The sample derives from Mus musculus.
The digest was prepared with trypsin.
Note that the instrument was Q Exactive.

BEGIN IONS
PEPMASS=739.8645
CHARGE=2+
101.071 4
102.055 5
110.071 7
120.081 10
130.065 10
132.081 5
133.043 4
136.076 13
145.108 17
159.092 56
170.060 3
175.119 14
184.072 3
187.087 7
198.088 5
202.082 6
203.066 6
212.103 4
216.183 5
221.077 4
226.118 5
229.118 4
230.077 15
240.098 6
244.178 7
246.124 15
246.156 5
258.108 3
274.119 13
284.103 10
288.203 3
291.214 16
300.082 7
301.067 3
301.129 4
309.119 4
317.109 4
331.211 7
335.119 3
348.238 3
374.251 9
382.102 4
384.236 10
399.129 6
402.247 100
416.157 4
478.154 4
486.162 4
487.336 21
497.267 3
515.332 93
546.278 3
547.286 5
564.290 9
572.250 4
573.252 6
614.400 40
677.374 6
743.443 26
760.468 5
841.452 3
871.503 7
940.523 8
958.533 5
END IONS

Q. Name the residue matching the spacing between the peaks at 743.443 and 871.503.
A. The separation is 128.060, consistent with glutamine (Q) at residue mass 128.059.

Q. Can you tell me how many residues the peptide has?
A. The peptide has 12 residues.

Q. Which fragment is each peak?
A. 221.077: y2 | 335.119: y3 | 244.178: b1 | 331.211: b2 | 402.247: b3 | 515.332: b4 | 614.400: b5 | 743.443: b6 | 871.503: b7 | 958.533: b8 | 203.066: y2-H2O | 317.109: y3-H2O | 384.236: b3-H2O | 940.523: b8-H2O | 216.183: a1 | 374.251: a3 | 487.336: a4 | 202.082: int ND-CO | 229.118: int VE | 230.077: int ND | 240.098: int EQ-H2O | 246.124: int SW-CO | 258.108: int EQ | 274.119: int SW | 301.129: int WN | 416.157: int WND | 101.071: imm Q | 102.055: imm E | 159.092: imm W | 145.108: tag ion

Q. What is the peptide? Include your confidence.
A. [iTRAQ4plex]-VSAIVEQSWNDS
Assignment confidence: confident, 99%

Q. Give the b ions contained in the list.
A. b1, b2, b3, b4, b5, b6, b7 and b8.

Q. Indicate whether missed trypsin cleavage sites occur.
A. There are none.

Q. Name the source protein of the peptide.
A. Ubiquitin-conjugating enzyme E2 B (Ube2b, P63147), residues 141 to 152.

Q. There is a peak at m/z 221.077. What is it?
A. The identity of the m/z 221.077 peak is y2: the last 2 residues (DS), charge 1+.